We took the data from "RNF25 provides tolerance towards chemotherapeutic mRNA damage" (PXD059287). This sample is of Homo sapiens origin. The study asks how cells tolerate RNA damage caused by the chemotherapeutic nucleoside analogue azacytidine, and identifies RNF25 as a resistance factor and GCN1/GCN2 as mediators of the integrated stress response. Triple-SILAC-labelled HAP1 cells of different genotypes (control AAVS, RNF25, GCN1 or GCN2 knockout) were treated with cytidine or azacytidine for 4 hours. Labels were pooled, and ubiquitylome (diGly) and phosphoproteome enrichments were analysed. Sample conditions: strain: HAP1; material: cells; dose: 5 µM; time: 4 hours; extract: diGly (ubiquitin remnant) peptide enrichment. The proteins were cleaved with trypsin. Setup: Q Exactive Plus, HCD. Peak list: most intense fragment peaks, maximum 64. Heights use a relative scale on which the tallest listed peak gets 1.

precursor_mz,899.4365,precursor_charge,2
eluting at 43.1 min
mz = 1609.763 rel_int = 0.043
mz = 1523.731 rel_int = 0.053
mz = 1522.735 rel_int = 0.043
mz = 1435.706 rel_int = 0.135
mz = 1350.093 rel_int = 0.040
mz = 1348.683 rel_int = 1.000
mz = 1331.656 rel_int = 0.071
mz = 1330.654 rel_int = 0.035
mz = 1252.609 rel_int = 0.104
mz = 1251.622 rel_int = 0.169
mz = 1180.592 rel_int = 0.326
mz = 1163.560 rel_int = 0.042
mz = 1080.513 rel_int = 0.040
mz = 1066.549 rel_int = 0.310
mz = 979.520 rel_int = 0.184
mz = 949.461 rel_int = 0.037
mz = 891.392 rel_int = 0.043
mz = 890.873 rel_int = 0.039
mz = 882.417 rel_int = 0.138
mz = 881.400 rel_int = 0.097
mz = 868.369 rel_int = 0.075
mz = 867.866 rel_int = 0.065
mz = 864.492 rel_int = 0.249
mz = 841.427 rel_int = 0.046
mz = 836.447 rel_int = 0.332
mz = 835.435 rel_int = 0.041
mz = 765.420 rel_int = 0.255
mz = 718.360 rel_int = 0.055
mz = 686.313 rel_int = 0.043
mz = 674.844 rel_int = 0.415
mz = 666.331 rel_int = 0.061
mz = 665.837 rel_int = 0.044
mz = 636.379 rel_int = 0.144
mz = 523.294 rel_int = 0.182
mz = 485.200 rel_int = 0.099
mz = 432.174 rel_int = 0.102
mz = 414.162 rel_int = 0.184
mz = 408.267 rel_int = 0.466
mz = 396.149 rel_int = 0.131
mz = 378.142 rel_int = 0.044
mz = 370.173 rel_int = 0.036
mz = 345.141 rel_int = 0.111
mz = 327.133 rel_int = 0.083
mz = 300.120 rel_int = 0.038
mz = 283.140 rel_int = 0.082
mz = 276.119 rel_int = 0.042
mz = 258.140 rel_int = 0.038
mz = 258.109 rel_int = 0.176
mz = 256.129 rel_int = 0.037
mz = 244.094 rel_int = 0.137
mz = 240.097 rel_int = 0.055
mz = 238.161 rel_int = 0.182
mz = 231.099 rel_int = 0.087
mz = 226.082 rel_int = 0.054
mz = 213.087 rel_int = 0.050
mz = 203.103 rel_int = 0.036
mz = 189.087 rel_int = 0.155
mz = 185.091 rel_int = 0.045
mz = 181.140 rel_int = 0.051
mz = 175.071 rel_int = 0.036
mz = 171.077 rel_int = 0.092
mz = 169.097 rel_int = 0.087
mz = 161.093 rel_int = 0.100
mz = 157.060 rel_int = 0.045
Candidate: TSSSSPANSDVEIDGIGR(+6)
Confidence: confident, 99%
Formula: C65[13C]6H118N22O32; Explained intensity: 73%; Cleavages seen: 15 of 17; Protein match: Zinc finger C3H1 domain-containing protein (ZFC3H1, O60293); Residues: 801-818; Organism: Homo sapiens; Precursor neutral mass: 1796.858 Da; Residues the ladder does not order: T1-S2, G15-I16
Marked peaks: 181.140 = y1; 238.161 = y2; 408.267 = y4; 523.294 = y5; 636.379 = y6; 765.420 = y7; 864.492 = y8; 979.520 = y9; 1066.549 = y10; 1180.592 = y11; 1251.622 = y12; 1348.683 = y13; 674.844 = y13²⁺; 1435.706 = y14; 718.360 = y14²⁺; 1522.735 = y15; 189.087 = b2; 276.119 = b3; 1163.560 = y11-NH3; 1331.656 = y13-NH3; 665.837 = y13-H2O²⁺; 666.331 = y13-NH3²⁺; 171.077 = b2-H2O; 258.109 = b3-H2O; 345.141 = b4-H2O; 432.174 = b5-H2O; 161.093 = a2; 157.060 = internal SS-H2O; 169.097 = internal PA; 175.071 = internal SS; 185.091 = internal SP; 256.129 = internal SPA; 283.140 = internal PAN; 370.173 = internal SPAN; 485.200 = internal PANSD; 1523.731 = y15+i